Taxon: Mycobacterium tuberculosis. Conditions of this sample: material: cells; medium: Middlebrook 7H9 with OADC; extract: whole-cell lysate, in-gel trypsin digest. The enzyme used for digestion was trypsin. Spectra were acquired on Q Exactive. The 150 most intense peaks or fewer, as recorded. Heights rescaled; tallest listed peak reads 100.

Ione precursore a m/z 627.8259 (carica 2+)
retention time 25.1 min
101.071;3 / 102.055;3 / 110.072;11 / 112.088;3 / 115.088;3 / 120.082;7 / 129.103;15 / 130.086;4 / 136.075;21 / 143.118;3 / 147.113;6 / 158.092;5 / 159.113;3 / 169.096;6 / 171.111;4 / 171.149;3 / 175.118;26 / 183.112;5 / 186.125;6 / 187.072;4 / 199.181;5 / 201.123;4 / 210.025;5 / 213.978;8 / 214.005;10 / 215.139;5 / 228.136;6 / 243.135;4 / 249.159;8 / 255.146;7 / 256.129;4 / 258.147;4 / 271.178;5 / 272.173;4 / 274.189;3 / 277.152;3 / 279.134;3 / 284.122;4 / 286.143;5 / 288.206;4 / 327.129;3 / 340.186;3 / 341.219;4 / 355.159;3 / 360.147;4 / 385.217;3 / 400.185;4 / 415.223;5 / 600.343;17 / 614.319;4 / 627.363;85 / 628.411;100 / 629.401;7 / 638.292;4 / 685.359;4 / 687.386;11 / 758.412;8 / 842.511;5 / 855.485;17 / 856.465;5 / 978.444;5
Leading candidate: LGDNPASPLTNR (0.99)
Modified residues: none
Chemical formula: C52H87N17O19
Theoretical neutral mass: 1253.6364 Da
Matched intensity: 21%
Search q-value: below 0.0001
Observed mass: 1253.637 Da
Order not fixed by the main ion series: L1-G2, P8-N11
Interpreted peaks: 175.118 y1 | 600.343 y5 | 855.485 y8 | 687.386 y6 | 758.412 y7 | 158.092 y1-NH3 | 286.143 b3 | 400.185 b4 | 171.111 b2 | 258.147 a3 | 256.129 int(PAS) | 143.118 a2 | 112.088 R-NH3 immonium | 327.129 int(DNP)